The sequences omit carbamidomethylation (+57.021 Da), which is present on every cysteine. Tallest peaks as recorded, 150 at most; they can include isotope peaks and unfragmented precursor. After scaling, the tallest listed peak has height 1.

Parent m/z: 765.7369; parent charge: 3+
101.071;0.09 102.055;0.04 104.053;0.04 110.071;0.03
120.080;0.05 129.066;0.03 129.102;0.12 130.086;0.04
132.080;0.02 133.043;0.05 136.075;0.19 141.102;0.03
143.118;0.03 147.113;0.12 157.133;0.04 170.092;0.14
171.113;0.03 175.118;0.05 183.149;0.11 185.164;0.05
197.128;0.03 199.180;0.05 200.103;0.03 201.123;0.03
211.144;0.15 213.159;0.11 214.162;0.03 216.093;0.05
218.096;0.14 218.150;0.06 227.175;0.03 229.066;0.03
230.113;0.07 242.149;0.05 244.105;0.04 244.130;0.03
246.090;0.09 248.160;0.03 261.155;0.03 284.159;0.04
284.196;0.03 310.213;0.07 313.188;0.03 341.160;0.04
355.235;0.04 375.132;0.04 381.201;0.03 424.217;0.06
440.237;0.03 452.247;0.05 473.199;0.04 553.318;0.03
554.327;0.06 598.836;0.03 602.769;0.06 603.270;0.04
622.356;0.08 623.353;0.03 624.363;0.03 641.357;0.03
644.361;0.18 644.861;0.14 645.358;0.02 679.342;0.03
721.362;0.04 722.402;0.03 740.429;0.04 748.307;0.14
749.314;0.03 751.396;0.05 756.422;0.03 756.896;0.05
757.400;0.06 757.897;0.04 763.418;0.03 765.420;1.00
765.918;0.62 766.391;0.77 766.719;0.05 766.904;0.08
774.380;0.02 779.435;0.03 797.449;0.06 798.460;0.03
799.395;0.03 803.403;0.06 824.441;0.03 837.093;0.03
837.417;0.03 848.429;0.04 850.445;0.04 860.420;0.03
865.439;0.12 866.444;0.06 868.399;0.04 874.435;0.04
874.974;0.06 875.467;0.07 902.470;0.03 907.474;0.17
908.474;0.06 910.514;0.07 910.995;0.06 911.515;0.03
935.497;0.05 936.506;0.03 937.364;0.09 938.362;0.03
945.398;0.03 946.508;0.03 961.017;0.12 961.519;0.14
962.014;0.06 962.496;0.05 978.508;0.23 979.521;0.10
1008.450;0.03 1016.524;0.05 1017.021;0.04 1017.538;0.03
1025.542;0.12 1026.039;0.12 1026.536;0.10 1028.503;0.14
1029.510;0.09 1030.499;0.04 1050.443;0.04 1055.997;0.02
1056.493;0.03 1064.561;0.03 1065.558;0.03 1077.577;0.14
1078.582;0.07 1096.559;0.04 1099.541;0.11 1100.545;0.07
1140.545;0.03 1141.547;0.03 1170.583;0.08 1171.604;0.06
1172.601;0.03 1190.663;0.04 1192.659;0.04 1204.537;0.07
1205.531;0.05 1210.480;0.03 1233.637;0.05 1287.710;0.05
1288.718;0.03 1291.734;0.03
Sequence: LGIAAQSVGLSQAAYNEGLAYAK
Certainty: 0.99
Chemical formula: C102H163N27O33
Theoretical neutral mass: 2294.1907 Da
Precursor error: -0.8 ppm
Observed mass: 2294.189 Da
Fragment ions: 101.071: imm(Q), 102.055: imm(E), 129.102: y1-H2O, 130.086: y1-NH3, 136.075: imm(Y), 143.118: a2, 147.113: y1, 171.113: b2, 201.123: y2-NH3, 218.150: y2, 242.149: internal-GIA, 244.130: internal-SVG, 284.196: b3, 313.188: internal-GIAA, 355.235: b4, 424.217: y8-H2O²⁺, 452.247: y4, 554.327: b6, 622.356: y6, 641.357: b7, 740.429: b8, 751.396: y7, 779.435: b9-H2O, 797.449: b9, 865.439: y8, 866.444: y8 iso1, 1028.503: y9, 1029.510: y9 iso1, 1099.541: y10, 1100.545: y10 iso1, 1170.583: y11

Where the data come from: The protease here was trypsin. Fragmentation: HCD; instrument: Orbitrap Exploris 480.